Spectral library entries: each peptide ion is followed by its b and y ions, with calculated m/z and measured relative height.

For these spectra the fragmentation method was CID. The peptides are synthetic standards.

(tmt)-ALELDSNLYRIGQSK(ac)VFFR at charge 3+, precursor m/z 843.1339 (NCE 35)
301.207/400 = b1
322.187/100 = y2
413.235/200 = y6++
414.291/600 = b2
469.256/200 = y3
477.264/100 = y7++
505.775/100 = y8++
543.334/1000 = b3
562.317/100 = y9++
568.324/200 = y4
656.418/700 = b4
702.888/1100 = b10++
721.899/200 = y11++
738.430/400 = y5
759.430/300 = b11++
771.445/4900 = b5
778.441/400 = y12++
787.941/500 = b12++
825.462/1500 = y6
835.462/400 = y13++
851.970/100 = b13++
858.477/300 = b6
878.978/10000 = y14++
895.486/600 = b14++
936.492/400 = y15++
953.520/500 = y7
972.520/1000 = b7
980.539/1300 = b15++
993.034/1400 = y16++
1010.542/1200 = y8
1030.073/1300 = b16++
1057.555/600 = y17++
1085.604/400 = b8
1103.607/900 = b17++
1114.097/1600 = y18++
1123.626/1000 = y9
1177.141/1300 = b18++
1248.667/100 = b9

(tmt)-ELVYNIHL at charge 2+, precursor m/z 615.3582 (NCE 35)
269.161/2800 = y2
359.213/200 = b1
382.245/300 = y3
472.297/300 = b2
496.288/200 = y4
549.811/4700 = b7++
571.365/1600 = b3
659.351/300 = y5
734.429/800 = b4
848.472/4099 = b5
871.504/100 = y7
961.556/10000 = b6

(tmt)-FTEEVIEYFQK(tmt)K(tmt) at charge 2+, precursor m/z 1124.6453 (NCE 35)
376.276/1600 = y1
377.239/1300 = b1
478.286/1100 = b2
607.329/3301 = b3
650.887/600 = y6++
707.429/600 = y7++
733.534/4299 = y2
736.371/8599 = b4
756.963/1300 = y8++
821.484/900 = y9++
835.440/9800 = b5
861.592/3701 = y3
886.006/500 = y10++
936.530/4199 = y11++
948.524/6401 = b6
1008.661/6802 = y4
1077.567/9399 = b7
1171.724/9502 = y5
1240.630/4900 = b8
1300.767/10000 = y6
1387.698/2600 = b9
1413.851/9102 = y7
1512.919/4500 = y8
1515.757/2100 = b10
1641.962/3201 = y9
1771.004/1400 = y10
1872.052/2600 = y11
1873.015/4500 = b11

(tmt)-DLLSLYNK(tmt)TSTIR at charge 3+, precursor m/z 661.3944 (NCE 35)
288.203/555 = y2
345.197/4307 = b1
389.251/417 = y3
458.281/2778 = b2
467.798/1111 = y6++
476.283/972 = y4
571.365/4307 = b3
577.330/1250 = y5
606.351/2778 = y8++
703.426/3057 = b8++
706.409/5835 = y10++
753.950/4028 = b9++
762.951/5137 = y11++
771.481/3472 = b5
797.466/3611 = b10++
819.493/10000 = y12++
847.990/8057 = b11++
904.532/8472 = b12++
934.588/1528 = y6
1048.631/1389 = y7
1211.695/555 = y8
1324.779/139 = y9
1411.811/278 = y10

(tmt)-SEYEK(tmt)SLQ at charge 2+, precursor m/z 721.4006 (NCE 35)
317.202/500 = b1
446.245/1600 = b2
548.308/2200 = b5++
563.303/200 = y7++
591.824/5801 = b6++
609.308/700 = b3
648.366/10000 = b7++
704.450/3301 = y4
738.351/1500 = b4
833.493/700 = y5
996.556/1700 = y6
1095.609/100 = b5
1125.599/500 = y7
1295.725/200 = b7

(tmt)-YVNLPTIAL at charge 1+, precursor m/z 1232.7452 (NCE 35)
393.234/800 = b1
492.302/1500 = b2
514.324/400 = y5
606.345/4900 = b3
627.408/200 = y6
719.429/9600 = b4
741.451/100 = y7
816.482/400 = b5
917.529/2700 = b6
1030.613/8398 = b7
1101.651/10000 = b8

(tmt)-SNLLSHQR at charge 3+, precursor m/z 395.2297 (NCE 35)
175.119/700 = y1
220.622/1300 = y3++
264.138/2300 = y4++
303.178/1899 = y2
317.202/600 = b1
320.680/600 = y5++
377.222/1100 = y6++
431.245/3501 = b2
434.243/200 = y7++
440.236/3201 = y3
441.256/2200 = b6++
505.285/1100 = b7++
527.268/10000 = y4
544.329/9302 = b3
640.353/1100 = y5
657.413/1300 = b4
744.445/500 = b5

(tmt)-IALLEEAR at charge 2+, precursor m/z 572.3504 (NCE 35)
175.119/1400 = y1
246.156/4700 = y2
343.254/3401 = b1
375.199/4600 = y3
414.291/2500 = b2
504.241/1000 = y4
527.375/3999 = b3
617.325/1899 = y5
640.460/4600 = b4
730.409/2200 = y6
769.502/8599 = b5
801.446/7798 = y7
898.545/10000 = b6
969.582/3501 = b7

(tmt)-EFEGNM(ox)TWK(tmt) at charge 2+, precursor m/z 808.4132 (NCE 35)
359.213/6665 = b1
376.276/6665 = y1
562.355/6665 = y2
635.324/10000 = b3
981.503/6665 = y6
1240.551/3333 = b8
1257.614/6665 = y8

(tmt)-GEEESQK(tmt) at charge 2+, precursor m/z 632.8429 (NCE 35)
287.192/1200 = b1
376.276/5698 = y1
416.234/5000 = b2
504.334/2300 = y2
545.277/6802 = b3
591.366/10000 = y3
674.319/7598 = b4
720.409/6001 = y4
761.352/2100 = b5
849.452/4700 = y5
889.410/2900 = b6
978.494/1200 = y6

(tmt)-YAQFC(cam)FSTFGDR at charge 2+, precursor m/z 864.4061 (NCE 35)
290.146/100 = y2
347.167/600 = y3
393.234/5698 = b1
464.271/4299 = b2
494.236/1200 = y4
495.211/100 = y8++
568.745/100 = y9++
592.329/6899 = b3
595.283/1100 = y5
682.315/2600 = y6
739.398/3899 = b4
829.384/2400 = y7
899.428/3501 = b5
989.415/4199 = y8
1046.497/3701 = b6
1133.529/2700 = b7
1136.483/6099 = y9
1234.576/2100 = b8
1264.542/4399 = y10
1335.579/10000 = y11
1381.645/1100 = b9
1438.666/500 = b10
1553.693/9902 = b11

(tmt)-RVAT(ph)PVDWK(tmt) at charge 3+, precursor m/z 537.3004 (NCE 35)
193.639/500 = b1++
243.174/500 = b2++
278.692/800 = b3++
281.681/100 = y2++
339.195/100 = y3++
369.199/2200 = b4++
376.276/1801 = y1
386.271/300 = b1
388.729/100 = y4++
417.725/100 = b5++
437.255/10000 = y5++
467.260/2900 = b6++
485.340/700 = b2
524.773/6602 = b7++
527.762/2500 = y6++
556.377/200 = b3
562.355/6899 = y2
563.281/1899 = y7++
617.813/300 = b8++
677.382/5498 = y3
737.391/1000 = b4
776.450/400 = y4
873.503/9702 = y5

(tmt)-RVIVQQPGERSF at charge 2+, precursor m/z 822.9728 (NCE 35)
386.271/4783 = b1
409.219/4348 = y3
410.701/870 = y7++
474.730/435 = y8++
477.308/1305 = b6++
485.340/1305 = b2
524.265/435 = y9++
525.835/870 = b7++
538.262/435 = y4
554.345/1305 = b8++
580.807/435 = y10++
595.283/1305 = y5
598.424/2174 = b3
618.867/3479 = b9++
630.341/870 = y11++
692.336/6523 = y6
696.917/8262 = b10++
697.492/7393 = b4
740.433/6958 = b11++
825.551/1740 = b5
948.453/1305 = y8
953.609/10000 = b6
1047.522/3044 = y9
1107.684/1305 = b8
1160.606/3479 = y10
1236.726/6523 = b9
1259.674/8696 = y11

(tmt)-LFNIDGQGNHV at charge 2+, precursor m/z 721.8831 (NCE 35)
255.145/600 = y2
343.254/600 = b1
369.188/100 = y3
426.210/300 = y4
477.225/200 = y9++
490.323/600 = b2
550.760/600 = y10++
554.268/100 = y5
604.366/1000 = b3
611.290/3301 = y6
663.344/10000 = b10++
832.477/5698 = b5
839.401/100 = y8
889.498/300 = b6
953.444/300 = y9
1017.557/1200 = b7
1074.578/600 = b8
1100.512/500 = y10
1188.621/2200 = b9